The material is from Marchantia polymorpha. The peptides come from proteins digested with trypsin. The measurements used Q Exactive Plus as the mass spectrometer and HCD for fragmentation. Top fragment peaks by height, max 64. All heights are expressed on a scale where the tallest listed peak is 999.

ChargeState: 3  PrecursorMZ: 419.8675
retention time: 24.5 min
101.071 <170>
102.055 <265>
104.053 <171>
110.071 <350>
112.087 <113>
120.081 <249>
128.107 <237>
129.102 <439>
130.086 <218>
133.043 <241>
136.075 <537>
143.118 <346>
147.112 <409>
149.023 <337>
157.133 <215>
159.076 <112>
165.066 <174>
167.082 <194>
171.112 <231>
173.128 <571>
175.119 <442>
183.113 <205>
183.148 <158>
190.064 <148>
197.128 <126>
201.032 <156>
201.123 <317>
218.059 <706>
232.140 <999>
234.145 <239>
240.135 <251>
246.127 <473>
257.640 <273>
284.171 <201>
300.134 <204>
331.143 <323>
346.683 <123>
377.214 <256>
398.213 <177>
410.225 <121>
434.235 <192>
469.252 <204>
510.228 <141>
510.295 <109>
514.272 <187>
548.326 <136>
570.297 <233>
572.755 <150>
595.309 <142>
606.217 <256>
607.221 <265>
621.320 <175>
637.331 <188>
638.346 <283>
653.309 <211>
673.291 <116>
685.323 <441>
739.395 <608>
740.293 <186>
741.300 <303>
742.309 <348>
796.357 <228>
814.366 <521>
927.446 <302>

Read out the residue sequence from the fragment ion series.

The precursor at m/z 419.8675, charge 3+, has a neutral mass of 1256.581 Da.

The y series is read from the C-terminus and starts from water plus a proton (19.018):
y1 147.112: +128.094 = K
y2 284.171: +137.059 = H
y3 398.213: +114.042 = N
y4 469.252: +71.039 = A
y5 570.297: +101.045 = T
y6 685.323: +115.026 = D
y7 814.366: +129.043 = E
y8 927.446: +113.080 = L/I
MH+ exceeds the last y ion by 330.14, corresponding to a gap, left open

Reading the b ions from the N-terminus, with a proton (1.007) as the start:
b2 171.112: +170.105 = a gap consistent with A + V, or G + L/I
b3 331.143: +160.031 = C(+57.02)

Combined: [170.105]C[+57.0215]LEDTANHK. These steps give only the mass of each gap. L stands for leucine or isoleucine, which have the same mass.

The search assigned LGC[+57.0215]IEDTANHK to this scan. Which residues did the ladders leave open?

- LG: calculated 170.106, observed 170.105
Whole peptide: calculated 1256.582 Da, measured 1256.581.

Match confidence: high, 99%
What each peak is:
* 814.366 = y7
* 685.323 = y6
* 129.102 = y1-H2O
* 147.112 = y1
* 110.071 = Imm-H
* 143.118 = a2
* 331.143 = b3
* 927.446 = y8
* 102.055 = Imm-E
* 133.043 = Imm-C(cam)
* 570.297 = y5
* 171.112 = b2
* 796.357 = y7-H2O
* 130.086 = y1-NH3
* 469.252 = y4
* 284.171 = y2
* 398.213 = y3
* 572.755 = y10²⁺